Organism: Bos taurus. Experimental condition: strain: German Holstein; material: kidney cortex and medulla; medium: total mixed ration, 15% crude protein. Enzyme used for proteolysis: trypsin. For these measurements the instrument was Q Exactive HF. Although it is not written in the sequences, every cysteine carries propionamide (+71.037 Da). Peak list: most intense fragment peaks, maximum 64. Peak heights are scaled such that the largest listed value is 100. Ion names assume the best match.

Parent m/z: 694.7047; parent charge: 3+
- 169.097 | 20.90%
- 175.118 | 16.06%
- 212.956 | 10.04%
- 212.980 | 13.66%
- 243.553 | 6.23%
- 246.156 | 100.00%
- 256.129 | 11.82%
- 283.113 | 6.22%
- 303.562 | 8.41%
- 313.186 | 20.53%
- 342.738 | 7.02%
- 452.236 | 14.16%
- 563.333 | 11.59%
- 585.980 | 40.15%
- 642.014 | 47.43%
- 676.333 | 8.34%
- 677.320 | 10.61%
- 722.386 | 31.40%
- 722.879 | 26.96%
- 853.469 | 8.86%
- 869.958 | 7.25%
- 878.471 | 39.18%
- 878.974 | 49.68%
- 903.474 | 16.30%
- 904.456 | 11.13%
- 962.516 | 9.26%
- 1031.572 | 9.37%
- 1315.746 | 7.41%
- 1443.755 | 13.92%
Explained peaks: 878.974: y15^2+ isotope, 642.014: y17^3+, 878.471: y15^2+, 722.386: y12^2+, 313.186: internal-PSK, 903.474: y7, 175.118: y1, 452.236: y7^2+, 1443.755: y12, 256.129: b3, 563.333: y4, 1031.572: y8, 962.516: y17^2+, 869.958: y15-NH3^2+
Shortlist:
* SAPAPSKPLSDKPQDFQIR (high, 90%)
Calculated mass: 2081.0906 Da
Error: +0.8 ppm
Intensity explained: 51%
Cleavages seen: 8 of 18
Protein: Dysferlin (DYSF, A6QQP7)
Location: 207-225
Species: Bos taurus
Precursor neutral mass: 2081.092 Da